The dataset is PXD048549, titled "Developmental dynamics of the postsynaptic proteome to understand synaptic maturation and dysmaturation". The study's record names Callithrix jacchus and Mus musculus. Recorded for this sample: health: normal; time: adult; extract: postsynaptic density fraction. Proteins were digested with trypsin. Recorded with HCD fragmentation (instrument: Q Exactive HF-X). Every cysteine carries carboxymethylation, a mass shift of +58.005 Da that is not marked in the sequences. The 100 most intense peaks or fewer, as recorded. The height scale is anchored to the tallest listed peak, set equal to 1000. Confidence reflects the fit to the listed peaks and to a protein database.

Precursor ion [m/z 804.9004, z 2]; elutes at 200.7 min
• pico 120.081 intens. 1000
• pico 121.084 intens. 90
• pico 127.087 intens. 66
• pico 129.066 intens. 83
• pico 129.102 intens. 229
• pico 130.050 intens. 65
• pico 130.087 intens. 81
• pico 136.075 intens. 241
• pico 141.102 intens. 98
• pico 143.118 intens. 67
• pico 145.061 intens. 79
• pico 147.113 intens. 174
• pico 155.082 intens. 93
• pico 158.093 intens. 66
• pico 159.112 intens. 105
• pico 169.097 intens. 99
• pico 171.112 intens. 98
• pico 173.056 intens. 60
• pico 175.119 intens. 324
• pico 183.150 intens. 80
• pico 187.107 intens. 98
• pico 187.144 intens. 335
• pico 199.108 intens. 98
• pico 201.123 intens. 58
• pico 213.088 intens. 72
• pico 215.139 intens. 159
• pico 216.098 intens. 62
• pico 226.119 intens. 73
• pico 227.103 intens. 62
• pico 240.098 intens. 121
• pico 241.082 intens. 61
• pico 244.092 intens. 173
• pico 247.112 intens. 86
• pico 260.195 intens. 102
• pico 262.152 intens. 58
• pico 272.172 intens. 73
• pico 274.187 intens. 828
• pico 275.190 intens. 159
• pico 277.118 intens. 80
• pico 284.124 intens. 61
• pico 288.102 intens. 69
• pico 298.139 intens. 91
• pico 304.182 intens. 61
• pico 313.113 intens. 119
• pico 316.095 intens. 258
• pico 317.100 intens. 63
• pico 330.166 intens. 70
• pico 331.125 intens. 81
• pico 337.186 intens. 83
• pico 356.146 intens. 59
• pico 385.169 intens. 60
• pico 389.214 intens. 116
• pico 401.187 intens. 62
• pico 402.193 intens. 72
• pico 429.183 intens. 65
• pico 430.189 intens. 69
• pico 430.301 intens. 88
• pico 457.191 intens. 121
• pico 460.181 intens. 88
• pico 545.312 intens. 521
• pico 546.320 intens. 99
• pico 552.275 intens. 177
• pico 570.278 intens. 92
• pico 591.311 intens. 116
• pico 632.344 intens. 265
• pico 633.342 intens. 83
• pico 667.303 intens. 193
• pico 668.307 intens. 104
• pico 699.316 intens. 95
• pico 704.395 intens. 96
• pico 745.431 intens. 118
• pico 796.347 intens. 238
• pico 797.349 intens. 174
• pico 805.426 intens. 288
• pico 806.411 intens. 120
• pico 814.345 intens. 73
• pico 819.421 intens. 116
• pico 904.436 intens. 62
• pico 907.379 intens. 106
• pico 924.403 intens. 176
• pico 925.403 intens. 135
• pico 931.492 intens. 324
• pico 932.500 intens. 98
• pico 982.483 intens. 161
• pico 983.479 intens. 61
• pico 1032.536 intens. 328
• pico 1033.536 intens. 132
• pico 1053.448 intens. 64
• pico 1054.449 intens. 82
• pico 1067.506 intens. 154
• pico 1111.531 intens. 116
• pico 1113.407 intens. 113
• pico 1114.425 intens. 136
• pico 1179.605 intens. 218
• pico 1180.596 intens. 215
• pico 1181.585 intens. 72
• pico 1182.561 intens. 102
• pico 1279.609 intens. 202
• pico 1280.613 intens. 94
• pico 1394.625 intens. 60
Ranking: {"VSN[Deamidated]GAFTGEISPGMIK": 0.98}
Modified residues: deamidation on N3
Calculated mass: 1607.7865 Da
Explained intensity: 33%
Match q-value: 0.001
Precursor neutral mass: 1607.786 Da
Peaks accounted for: [(120.08, "F immonium"), (121.08, "F immonium 13C"), (129.10, "y1-H2O"), (130.09, "y1-NH3"), (147.11, "y1"), (159.11, "a2"), (169.10, "b2-H2O"), (187.11, "b2"), (244.09, "internal N[Deamidated]GA"), (260.20, "y2"), (284.12, "b3-H2O"), (330.17, "internal EIS"), (331.13, "internal SN[Deamidated]GA"), (430.19, "b5"), (545.31, "y5"), (546.32, "y5 13C"), (632.34, "y6"), (633.34, "y6 13C"), (745.43, "y7"), (931.49, "y9"), (932.50, "y9 13C"), (1032.54, "y10"), (1033.54, "y10 13C"), (1179.61, "y11")]